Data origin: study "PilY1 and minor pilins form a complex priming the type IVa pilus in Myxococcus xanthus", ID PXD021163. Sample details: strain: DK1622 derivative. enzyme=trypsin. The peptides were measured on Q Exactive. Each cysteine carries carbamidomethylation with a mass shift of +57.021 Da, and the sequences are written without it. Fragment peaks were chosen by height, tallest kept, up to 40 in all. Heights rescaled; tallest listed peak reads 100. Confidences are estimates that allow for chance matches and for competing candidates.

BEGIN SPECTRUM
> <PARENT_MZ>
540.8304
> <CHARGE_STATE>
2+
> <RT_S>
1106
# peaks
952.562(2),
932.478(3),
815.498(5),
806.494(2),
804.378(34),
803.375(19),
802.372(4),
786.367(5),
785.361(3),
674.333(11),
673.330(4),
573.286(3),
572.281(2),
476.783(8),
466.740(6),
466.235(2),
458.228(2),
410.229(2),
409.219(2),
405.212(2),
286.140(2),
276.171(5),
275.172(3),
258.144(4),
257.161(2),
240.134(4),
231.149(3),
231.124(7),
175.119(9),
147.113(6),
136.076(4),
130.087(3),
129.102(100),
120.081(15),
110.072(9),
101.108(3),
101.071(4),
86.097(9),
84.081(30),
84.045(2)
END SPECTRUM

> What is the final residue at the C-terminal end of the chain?
Lysine [K].

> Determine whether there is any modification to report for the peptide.
Negative.

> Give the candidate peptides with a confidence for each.
KHNLSLLQK [secure, 99%]

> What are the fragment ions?
84.045	immonium Q-NH3
84.081	immonium K-NH3
86.097	immonium L/I
101.071	immonium Q
101.108	a1+
110.072	immonium H
129.102	y1-H2O+
130.087	y1-NH3+
147.113	y1+
257.161	y2-H2O+
258.144	y2-NH3+
275.172	y2+
476.783	y8++
806.494	b7+
815.498	y7+
952.562	y8+
Probably mixed in: FKETYYAR, 2+, precursor 539.27. Ions: y1+ 175.119, b2+ 276.171, b3+ 405.212, y3+ 409.219, y4+ 572.281, y5+ 673.330, y6+ 802.372